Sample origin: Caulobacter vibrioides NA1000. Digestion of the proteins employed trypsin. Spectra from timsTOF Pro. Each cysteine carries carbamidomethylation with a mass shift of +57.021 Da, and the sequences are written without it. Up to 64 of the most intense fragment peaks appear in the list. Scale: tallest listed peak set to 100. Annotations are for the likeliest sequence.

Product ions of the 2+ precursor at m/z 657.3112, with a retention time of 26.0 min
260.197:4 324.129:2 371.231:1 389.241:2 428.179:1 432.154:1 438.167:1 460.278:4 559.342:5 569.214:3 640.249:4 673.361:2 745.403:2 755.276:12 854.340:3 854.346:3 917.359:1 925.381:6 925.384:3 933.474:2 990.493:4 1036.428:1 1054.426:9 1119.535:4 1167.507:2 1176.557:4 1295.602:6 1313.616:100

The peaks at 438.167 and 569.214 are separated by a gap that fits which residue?
Spacing 131.047 -> methionine (M), residue mass 131.040.

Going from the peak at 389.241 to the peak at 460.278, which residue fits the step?
Taking the difference yields 71.037, in agreement with alanine (A), residue mass 71.037.

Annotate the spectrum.
260.197 [y2 +LK] | 389.241 [y3 +E] | 460.278 [y4 +A] | 559.342 [y5 +V] | 745.403 [y7 +AD] | 933.474 [y9 +GM] | 990.493 [y10 +G] | 1119.535 [y11 +E] | 1176.557 [y12 +G] | 324.129 [b3 +HGE] | 438.167 [b5 +GG] | 569.214 [b6 +M] | 640.249 [b7 +A] | 755.276 [b8 +D] | 854.346 [b9 +V] | 925.384 [b10 +A] | 1054.426 [b11 +E] | 1167.507 [b12 +L] | 371.231 [y3-H2O] | 1036.428 [b11-H2O] | 1313.616 [precursor]

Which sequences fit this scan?
HGEGGMADVAELK (0.99)

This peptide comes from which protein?
Adenosine 5'-monophosphoramidase (CCNA_02555, A0A0H3CAT7), residues 122 to 134.

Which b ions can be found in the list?
b3, b5, b6, b7, b8, b9, b10, b11 and b12.